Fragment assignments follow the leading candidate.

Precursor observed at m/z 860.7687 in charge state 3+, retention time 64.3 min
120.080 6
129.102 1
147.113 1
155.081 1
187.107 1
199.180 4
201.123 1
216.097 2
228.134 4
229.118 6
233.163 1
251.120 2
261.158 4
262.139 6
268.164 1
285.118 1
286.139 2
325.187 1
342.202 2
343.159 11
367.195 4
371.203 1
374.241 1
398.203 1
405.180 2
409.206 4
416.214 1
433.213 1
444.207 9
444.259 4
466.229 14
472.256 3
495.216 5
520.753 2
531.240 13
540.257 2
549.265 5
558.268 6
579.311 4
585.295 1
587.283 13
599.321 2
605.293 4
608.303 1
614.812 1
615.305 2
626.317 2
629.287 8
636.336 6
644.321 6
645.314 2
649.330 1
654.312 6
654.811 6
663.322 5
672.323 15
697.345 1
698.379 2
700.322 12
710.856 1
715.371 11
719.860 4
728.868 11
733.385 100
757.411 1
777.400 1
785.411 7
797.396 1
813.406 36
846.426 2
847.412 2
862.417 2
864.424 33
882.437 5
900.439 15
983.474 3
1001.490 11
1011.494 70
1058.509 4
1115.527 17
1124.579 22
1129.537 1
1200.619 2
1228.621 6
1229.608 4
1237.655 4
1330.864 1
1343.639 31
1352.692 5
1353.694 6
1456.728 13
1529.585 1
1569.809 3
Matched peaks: 147.113 y1 | 262.139 y2 | 409.206 y3 | 466.229 y4 | 579.311 y5 | 636.336 y6 | 733.385 y7 | 367.195 y7++ | 864.424 y8 | 1011.494 y9 | 1124.579 y10 | 1237.655 y11 | 1352.692 y12 | 371.203 b3 | 629.287 b5 | 700.322 b6 | 813.406 b7 | 900.439 b8 | 1001.490 b9 | 1058.509 b10 | 1115.527 b11 | 558.268 b11++ | 1228.621 b12 | 614.812 b12++ | 1343.639 b13 | 672.323 b13++ | 1456.728 b14 | 728.868 b14++ | 1569.809 b15 | 785.411 b15++ | 129.102 y1-H2O | 715.371 y7-H2O | 398.203 b7-H2O++ | 882.437 b8-H2O | 983.474 b9-H2O | 520.753 b10-H2O++ | 549.265 b11-H2O++ | 663.322 b13-H2O++ | 719.860 b14-H2O++ | 187.107 a2 | 1200.619 a12 | 155.081 internal-PG | 201.123 internal-LS | 216.097 internal-TGG | 228.134 internal-GGL | 229.118 internal-LD | 233.163 internal-IF-CO | 261.158 internal-IF | 268.164 internal-PGL | 286.139 internal-GLD | 325.187 internal-PGLG | 342.202 internal-LDL | 343.159 internal-GGLD | 374.241 internal-LIF | 472.256 internal-PGLGF | 587.283 internal-PGLGFD | 120.080 immonium F | 1353.694 y12 M+1
Proposed peptides:
1. DVREEALSTGGLDLIFMPGLGFDK (99%)
Mods: none
Error: -3.8 ppm
Matched intensity: 86%
Bond coverage: 20 of 23

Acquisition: Species of origin: Homo sapiens. Frag. method: HCD.